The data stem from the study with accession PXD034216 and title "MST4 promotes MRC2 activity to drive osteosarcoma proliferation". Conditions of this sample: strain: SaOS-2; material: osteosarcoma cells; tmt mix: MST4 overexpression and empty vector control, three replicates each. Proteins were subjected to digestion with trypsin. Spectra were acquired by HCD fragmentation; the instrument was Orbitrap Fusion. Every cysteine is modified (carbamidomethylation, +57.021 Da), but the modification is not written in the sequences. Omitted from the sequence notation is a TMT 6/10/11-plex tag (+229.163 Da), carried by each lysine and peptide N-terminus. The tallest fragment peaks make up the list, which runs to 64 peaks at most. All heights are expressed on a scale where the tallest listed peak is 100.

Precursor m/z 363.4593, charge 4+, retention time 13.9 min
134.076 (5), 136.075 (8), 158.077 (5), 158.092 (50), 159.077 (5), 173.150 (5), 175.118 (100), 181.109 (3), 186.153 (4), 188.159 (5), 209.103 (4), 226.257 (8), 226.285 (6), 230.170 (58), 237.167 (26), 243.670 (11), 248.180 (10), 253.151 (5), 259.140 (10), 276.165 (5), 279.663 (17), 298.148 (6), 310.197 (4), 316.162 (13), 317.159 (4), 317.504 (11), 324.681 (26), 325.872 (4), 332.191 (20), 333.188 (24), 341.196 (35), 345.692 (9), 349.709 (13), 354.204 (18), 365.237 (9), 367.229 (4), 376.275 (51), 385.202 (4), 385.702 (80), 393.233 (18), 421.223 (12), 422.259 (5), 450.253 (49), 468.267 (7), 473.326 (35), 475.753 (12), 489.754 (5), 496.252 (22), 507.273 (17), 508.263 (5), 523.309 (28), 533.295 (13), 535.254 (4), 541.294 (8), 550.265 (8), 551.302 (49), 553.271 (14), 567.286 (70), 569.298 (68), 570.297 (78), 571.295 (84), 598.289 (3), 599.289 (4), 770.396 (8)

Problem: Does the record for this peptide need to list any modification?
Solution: No.

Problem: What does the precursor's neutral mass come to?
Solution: 1449.808 Da, where the mass equals 4 times (m/z − 1.00728).

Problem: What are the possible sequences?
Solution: GRDPDAHPK - 0.99

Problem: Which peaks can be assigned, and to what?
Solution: 230.170 is intact tag, 237.167 is y2^2, 279.663 is b3^2, 376.275 is y1, 385.702 is b5^2, 421.223 is b6^2, 473.326 is y2, 489.754 is b7^2, 496.252 is y7-NH3^2, 541.294 is b3-NH3, 770.396 is b5

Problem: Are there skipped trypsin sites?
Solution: 1, C-terminal to R2.

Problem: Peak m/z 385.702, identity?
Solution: The signal at m/z 385.702 corresponds to b5^2, namely the first 5 residues (GRDPD), charge 2+.

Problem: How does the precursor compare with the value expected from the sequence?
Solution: The theoretical value, m/z 363.4596, yields a relative error of -0.9 ppm.